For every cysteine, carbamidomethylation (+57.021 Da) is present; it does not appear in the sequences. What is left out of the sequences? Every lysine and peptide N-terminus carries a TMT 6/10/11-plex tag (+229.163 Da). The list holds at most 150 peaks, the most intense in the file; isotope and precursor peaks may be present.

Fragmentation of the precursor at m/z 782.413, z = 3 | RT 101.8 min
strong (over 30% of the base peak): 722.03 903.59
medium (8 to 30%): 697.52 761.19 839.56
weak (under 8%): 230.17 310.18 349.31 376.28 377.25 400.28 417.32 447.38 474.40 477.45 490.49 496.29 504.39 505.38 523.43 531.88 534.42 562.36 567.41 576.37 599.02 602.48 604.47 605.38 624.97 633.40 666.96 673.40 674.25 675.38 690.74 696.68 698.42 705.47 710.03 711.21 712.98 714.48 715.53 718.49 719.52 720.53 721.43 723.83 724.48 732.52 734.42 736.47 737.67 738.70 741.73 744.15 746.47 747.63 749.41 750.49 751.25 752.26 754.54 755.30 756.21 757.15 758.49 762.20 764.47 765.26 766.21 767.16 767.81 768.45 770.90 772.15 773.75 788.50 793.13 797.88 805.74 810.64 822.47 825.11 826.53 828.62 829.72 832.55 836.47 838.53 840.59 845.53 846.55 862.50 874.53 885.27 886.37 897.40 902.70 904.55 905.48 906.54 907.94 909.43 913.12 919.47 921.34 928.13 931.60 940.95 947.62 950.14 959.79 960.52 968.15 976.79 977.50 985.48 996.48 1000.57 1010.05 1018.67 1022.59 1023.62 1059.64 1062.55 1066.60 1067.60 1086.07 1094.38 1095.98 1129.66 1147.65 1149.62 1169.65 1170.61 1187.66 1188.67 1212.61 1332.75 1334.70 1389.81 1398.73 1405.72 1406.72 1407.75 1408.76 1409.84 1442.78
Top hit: NM(+15.99)AILDPPDADHLYSAK, high
Chemical formula: C98[13C]8H167N23[15N]2O32S
Monoisotopic mass: 2344.2139 Da
Share of listed intensity explained: 56%
Backbone bonds with an ion: 6 of 16
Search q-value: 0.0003
From protein: Cell division cycle and apoptosis regulator protein 1 (CCAR1, Q8IX12)
Position in protein: 432-448
Neutral mass: 2344.217 Da
Order not shown by the fragments: N1-D6, P7-D11, S15-A16
Interpreted peaks:
- y1, 376.28
- b10-H2O²⁺, 633.40
- y4, 697.52
- y4 iso1, 698.42
- y11-H2O²⁺, 712.98
- y11²⁺, 722.03
- b12²⁺, 768.45
- y5, 810.64
- b13²⁺, 825.11
- b6, 903.59
- b6 iso1, 904.55
- b14²⁺, 906.54
- y6, 947.62

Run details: Organism: Homo sapiens. Recorded for this sample: run type: fraction series; strain: Jurkat; material: cells; health: T-cell acute lymphoblastic leukemia cell line; time: 4 hours; tmt channels: vehicle (DMSO) x3, ALV1 1 µM, ALV2 1 µM; fraction: 22. enzyme=trypsin. Precursors were fragmented using CID; instrument: Orbitrap Fusion Lumos. The fragment scans are low resolution (about ±0.5 m/z).